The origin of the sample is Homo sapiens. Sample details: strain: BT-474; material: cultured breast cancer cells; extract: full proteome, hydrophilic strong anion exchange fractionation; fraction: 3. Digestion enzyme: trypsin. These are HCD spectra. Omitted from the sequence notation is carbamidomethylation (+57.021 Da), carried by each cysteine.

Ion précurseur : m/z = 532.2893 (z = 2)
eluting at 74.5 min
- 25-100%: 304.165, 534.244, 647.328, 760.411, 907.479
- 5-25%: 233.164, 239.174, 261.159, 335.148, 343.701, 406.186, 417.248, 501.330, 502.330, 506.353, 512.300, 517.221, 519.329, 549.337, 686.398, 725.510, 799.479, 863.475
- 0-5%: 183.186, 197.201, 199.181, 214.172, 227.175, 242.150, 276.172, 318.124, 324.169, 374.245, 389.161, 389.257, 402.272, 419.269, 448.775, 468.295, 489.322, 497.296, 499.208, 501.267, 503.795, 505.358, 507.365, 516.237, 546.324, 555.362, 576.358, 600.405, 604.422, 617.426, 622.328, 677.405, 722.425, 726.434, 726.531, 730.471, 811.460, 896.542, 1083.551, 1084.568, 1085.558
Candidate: [+43.0058]-IFIIQACR, 80% or [+43.0058]-LFIIQACR, 20%
The I/L forms fit the peaks equally well.
Precursor neutral mass: 1062.564 Da
Peaks accounted for (top candidate): 199.181 -> int. II-CO, 227.175 -> int. II, 233.164 -> int. FI-CO, 242.150 -> int. IQ, 261.159 -> int. FI, 276.172 -> a2, 304.165 -> b2, 318.124 -> y2-NH3, 324.169 -> y5^2+, 335.148 -> y2, 374.245 -> int. FII, 389.161 -> y3-NH3, 389.257 -> a3, 406.186 -> y3, 417.248 -> b3, 516.237 -> y4-H2O, 517.221 -> y4-NH3, 534.244 -> y4, 647.328 -> y5, 760.411 -> y6, 907.479 -> y7